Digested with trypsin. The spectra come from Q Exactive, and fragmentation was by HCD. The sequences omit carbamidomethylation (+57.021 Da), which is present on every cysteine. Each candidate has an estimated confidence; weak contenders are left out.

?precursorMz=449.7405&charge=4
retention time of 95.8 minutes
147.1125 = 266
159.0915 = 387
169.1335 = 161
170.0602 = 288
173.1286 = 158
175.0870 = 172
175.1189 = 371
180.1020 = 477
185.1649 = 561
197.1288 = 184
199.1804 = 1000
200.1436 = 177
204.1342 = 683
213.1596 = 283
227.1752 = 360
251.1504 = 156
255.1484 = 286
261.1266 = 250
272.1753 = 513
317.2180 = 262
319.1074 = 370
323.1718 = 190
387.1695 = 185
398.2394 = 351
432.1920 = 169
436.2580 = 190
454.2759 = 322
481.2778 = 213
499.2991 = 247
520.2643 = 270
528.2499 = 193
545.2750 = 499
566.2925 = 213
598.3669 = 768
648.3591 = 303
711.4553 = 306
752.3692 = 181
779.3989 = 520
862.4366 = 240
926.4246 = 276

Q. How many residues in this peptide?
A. Residue count: 16.

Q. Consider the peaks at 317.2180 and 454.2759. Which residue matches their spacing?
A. The gap amounts to 137.0579; the matching residue is histidine (H) at residue mass 137.0589.

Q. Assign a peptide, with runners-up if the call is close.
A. LLGNM[Oxidation]IVIM[Oxidation]MGHHLGK [0.95]

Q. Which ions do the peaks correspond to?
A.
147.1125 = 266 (y1)
159.0915 = 387 (?)
169.1335 = 161 (?)
170.0602 = 288 (?)
173.1286 = 158 (?)
175.0870 = 172 (?)
175.1189 = 371 (?)
180.1020 = 477 (?)
185.1649 = 561 (internal IV-CO)
197.1288 = 184 (?)
199.1804 = 1000 (a2)
200.1436 = 177 (?)
204.1342 = 683 (y2)
213.1596 = 283 (internal IV)
227.1752 = 360 (b2)
251.1504 = 156 (internal HL)
255.1484 = 286 (?)
261.1266 = 250 (internal M[Oxidation]I)
272.1753 = 513 (?)
317.2180 = 262 (y3)
319.1074 = 370 (internal GNM[Oxidation])
323.1718 = 190 (?)
387.1695 = 185 (?)
398.2394 = 351 (b4)
432.1920 = 169 (internal LGNM[Oxidation])
436.2580 = 190 (?)
454.2759 = 322 (y4)
481.2778 = 213 (b5-CH4SO)
499.2991 = 247 (?)
520.2643 = 270 (y9²⁺)
528.2499 = 193 (b5-NH3)
545.2750 = 499 (b5)
566.2925 = 213 (?)
598.3669 = 768 (?)
648.3591 = 303 (y6)
711.4553 = 306 (?)
752.3692 = 181 (?)
779.3989 = 520 (y7)
862.4366 = 240 (y8-CH4SO)
926.4246 = 276 (y8)

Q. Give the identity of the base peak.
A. At m/z 199.1804: a2, corresponding to the first 2 residues (LL), charge 1+, minus CO.

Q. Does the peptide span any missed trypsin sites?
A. No.

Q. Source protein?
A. Globin a1 (Hbb-b1, Q62669), residues 106 to 121 (not unique: other genes encoding it, 3).